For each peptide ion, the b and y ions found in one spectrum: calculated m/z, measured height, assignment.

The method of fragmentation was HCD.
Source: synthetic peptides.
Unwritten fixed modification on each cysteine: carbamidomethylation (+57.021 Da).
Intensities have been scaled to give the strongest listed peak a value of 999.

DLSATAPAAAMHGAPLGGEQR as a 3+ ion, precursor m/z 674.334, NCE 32
731.865 : 999 "y15^2"
884.458 : 460 "y9"
229.118 : 410 "b2"
756.400 : 410 "y7"
1021.517 : 320 "y10"
767.383 : 270 "y16^2"
817.907 : 240 "y17^2"
896.942 : 220 "y19^2"
316.150 : 150 "b3"
303.178 : 140 "y2"
511.262 : 140 "y10^2"
853.426 : 130 "y18^2"
1152.558 : 130 "y11"
647.820 : 110 "y13^2"
827.437 : 100 "y8"
1223.595 : 100 "y12"
1462.722 : 90 "y15"
488.235 : 70 "b5"
546.263 : 70 "y5"
175.119 : 60 "y1"
612.301 : 60 "y12^2"
683.338 : 60 "y14^2"
576.783 : 40 "y11^2"
1294.632 : 40 "y13"
387.187 : 30 "b4"
489.242 : 30 "y4"
559.272 : 30 "b6"
1365.669 : 30 "y14"
378.704 : 20 "y7^2"
414.222 : 20 "y8^2"
659.347 : 20 "y6"

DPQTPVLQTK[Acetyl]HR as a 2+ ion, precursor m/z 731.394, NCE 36
1020.595 : 999 "y8"
824.474 : 210 "y6"
1121.643 : 170 "y9"
711.390 : 130 "y5"
341.146 : 100 "b3"
175.119 : 90 "y1"
442.193 : 90 "b4"
583.331 : 90 "y4"
213.087 : 80 "b2"
510.801 : 60 "y8^2"
923.542 : 50 "y7"
312.178 : 40 "y2"
482.283 : 30 "y3"
561.325 : 30 "y9^2"
1249.701 : 30 "y10"
412.741 : 10 "y6^2"

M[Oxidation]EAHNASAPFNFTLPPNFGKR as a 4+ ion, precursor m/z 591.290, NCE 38
815.452 : 999 "y7"
408.230 : 749 "y7^2"
718.399 : 490 "y6"
828.331 : 310 "b8"
175.119 : 200 "y1"
359.703 : 150 "y6^2"
928.536 : 120 "y8"
621.347 : 110 "y5"
463.195 : 100 "b9^2"
670.261 : 100 "b6"
757.293 : 90 "b7"
1029.584 : 90 "y9"
507.304 : 80 "y4"
599.224 : 60 "b5"
300.116 : 50 "b5^2"
379.150 : 40 "b7^2"
485.181 : 40 "b4"
240.138 : 30 "y6^3"
335.634 : 30 "b6^2"
360.235 : 30 "y3"
414.669 : 30 "b8^2"
645.851 : 30 "y11^2"
1072.452 : 30 "b10"
1176.652 : 30 "y10"
1290.695 : 30 "y11"
277.085 : 20 "b2"
303.214 : 20 "y2"
464.772 : 20 "y8^2"

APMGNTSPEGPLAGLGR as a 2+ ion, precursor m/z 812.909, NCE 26
966.537 : 999 "y10"
1053.569 : 428 "y11"
777.391 : 357 "y16^2"
659.282 : 214 "b7"
740.441 : 214 "y8"
1154.616 : 214 "y12"
402.246 : 143 "y4"
471.202 : 143 "b5"
572.250 : 143 "b6"
1325.681 : 143 "y14"
169.097 : 71 "b2"
232.140 : 71 "y2"
683.420 : 71 "y7"
885.377 : 71 "b9"
1456.721 : 71 "y15"

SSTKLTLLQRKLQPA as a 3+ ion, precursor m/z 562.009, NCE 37
187.108 : 999 "y2"
640.906 : 110 "y11^2"
517.298 : 100 "b5"
749.459 : 80 "b13^2"
175.071 : 70 "b2"
685.430 : 70 "b12^2"
584.364 : 60 "y10^2"
618.346 : 50 "b6"
704.954 : 50 "y12^2"
731.430 : 50 "b7"
840.505 : 50 "y7"
628.888 : 40 "b11^2"
564.840 : 30 "b10^2"
1167.721 : 30 "y10"
404.214 : 20 "b4"
477.298 : 20 "y8^2"
712.446 : 20 "y6"
755.477 : 20 "y13^2"
1280.805 : 20 "y11"
556.345 : 10 "y5"

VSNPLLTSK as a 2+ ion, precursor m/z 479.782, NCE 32
658.413 : 999 "y6"
859.488 : 509 "y8"
772.456 : 380 "y7"
329.710 : 290 "y6^2"
335.193 : 250 "y3"
448.277 : 250 "y4"
187.108 : 220 "b2"
561.361 : 100 "y5"
234.145 : 80 "y2"
147.113 : 60 "y1"
386.732 : 40 "y7^2"
301.151 : 30 "b3"

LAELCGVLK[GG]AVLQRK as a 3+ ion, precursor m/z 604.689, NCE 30
814.469 : 999 "y13^2"
693.406 : 799 "y11^2"
849.988 : 709 "y14^2"
749.948 : 649 "y12^2"
185.128 : 410 "b2"
613.391 : 350 "y10^2"
314.171 : 260 "b3"
714.462 : 180 "y6"
544.357 : 150 "y4"
535.346 : 110 "y8^2"
956.600 : 100 "y7"
1069.684 : 100 "y8"
643.425 : 80 "y5"
431.272 : 70 "y3"
478.804 : 70 "y7^2"
427.255 : 50 "b4"
584.880 : 50 "y9^2"
1225.774 : 50 "y10"
303.214 : 40 "y2"
147.113 : 30 "y1"
743.376 : 30 "b7"
587.286 : 20 "b5"
856.460 : 20 "b8"

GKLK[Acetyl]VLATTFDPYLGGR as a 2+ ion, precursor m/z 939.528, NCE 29
662.362 : 999 "y6"
1310.674 : 430 "y12"
1197.590 : 330 "y11"
1126.553 : 280 "y10"
568.382 : 260 "b5"
469.313 : 220 "b4"
1409.742 : 200 "y13"
1025.505 : 160 "y9"
681.466 : 140 "b6"
752.503 : 120 "b7"
186.124 : 100 "b2"
289.162 : 90 "y3"
299.208 : 90 "b3"
1216.694 : 90 "b11"
777.389 : 70 "y7"
924.457 : 70 "y8"
853.551 : 50 "b8"
402.246 : 20 "y4"
954.598 : 20 "b9"
1579.848 : 20 "y14"
175.119 : 10 "y1"